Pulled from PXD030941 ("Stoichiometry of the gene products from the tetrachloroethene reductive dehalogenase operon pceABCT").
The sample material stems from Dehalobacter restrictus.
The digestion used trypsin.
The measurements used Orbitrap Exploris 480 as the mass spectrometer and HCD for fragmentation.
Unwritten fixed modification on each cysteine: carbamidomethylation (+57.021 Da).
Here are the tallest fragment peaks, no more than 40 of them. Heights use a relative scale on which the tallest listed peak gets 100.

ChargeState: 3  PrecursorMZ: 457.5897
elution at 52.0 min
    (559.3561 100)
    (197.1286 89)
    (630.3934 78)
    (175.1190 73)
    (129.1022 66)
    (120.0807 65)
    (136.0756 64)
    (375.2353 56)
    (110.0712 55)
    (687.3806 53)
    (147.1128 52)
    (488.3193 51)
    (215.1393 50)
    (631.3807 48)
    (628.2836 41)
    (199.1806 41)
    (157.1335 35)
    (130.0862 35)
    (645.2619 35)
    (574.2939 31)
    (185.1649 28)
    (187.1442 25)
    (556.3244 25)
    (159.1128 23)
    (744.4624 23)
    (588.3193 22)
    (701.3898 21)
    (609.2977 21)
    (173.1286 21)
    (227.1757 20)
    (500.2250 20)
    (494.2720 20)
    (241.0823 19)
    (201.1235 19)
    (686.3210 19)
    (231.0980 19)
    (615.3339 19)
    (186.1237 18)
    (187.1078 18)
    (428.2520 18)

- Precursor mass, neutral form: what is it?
  A neutral mass of 1369.747 Da follows from (m/z − 1.00728) × 3.

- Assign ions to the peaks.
  175.1190 -> y_1+ +R, 375.2353 -> y_3+ +SI, 488.3193 -> y_4+ +L, 559.3561 -> y_5+ +A, 630.3934 -> y_6+ +A, 500.2250 -> b_4+, 628.2836 -> b_5+ +Q, 110.0712 -> H immonium, 136.0756 -> Y immonium

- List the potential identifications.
  #1 YAHQQLAALSIR, probability 0.99

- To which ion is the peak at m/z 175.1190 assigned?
  The ion observed at m/z 175.1190 is y_1+. It represents the last residue (R), charge 1+.